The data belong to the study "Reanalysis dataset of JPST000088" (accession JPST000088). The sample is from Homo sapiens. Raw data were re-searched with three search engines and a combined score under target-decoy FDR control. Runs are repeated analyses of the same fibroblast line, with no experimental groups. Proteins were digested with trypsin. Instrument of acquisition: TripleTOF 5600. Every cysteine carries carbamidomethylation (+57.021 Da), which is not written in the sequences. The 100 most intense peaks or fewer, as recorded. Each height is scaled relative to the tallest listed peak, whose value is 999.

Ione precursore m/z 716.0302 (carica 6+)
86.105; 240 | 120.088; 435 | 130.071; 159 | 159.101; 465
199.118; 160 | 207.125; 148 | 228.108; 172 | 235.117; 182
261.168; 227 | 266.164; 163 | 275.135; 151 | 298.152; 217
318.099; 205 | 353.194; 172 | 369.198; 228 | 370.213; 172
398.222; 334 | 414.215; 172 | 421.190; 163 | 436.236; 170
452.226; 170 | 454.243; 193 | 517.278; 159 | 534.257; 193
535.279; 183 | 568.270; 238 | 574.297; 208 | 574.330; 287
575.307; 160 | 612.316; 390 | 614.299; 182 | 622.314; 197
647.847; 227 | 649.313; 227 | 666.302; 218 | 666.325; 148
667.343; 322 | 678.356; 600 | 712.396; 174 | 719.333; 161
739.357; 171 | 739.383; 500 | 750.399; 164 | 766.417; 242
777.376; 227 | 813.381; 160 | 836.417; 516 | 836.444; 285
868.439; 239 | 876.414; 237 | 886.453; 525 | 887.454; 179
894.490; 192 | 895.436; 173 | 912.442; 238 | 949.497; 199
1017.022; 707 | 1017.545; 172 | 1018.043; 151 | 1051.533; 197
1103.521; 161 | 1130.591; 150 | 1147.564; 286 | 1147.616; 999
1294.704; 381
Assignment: GSTPEAAAQVVQWVSFADSDIVPPASTWVFPTLGIMHHNK (very likely)
PTMs: none; Chemical formula: C196H292N50O57S; Intensity explained: 36%; Bond coverage: 11 of 39; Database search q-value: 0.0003; From protein: Elongation factor 1-gamma (EEF1G, P26641); Protein's organism: Homo sapiens; Precursor neutral mass: 4290.138 Da; Residues the ladder does not order: G1-Q9, V11-Q12, W13-V22, P23-V29, P31-T32, G34-I35, H38-K40
Peak annotations: 370.213 AAQV internal; 398.222 y3; 414.215 VQW internal; 517.278 y9-NH3(2+); 535.279 y4; 574.297 y10(2+); 647.847 y11(2+); 666.325 y5; 678.356 y18(3+); 813.381 b9; 836.417 y7; 895.436 b10-NH3; 912.442 b10; 949.497 y8; 1017.022 y18(2+); 1051.533 y28(3+); 1130.591 y10-NH3; 1147.616 y10; 1294.704 y11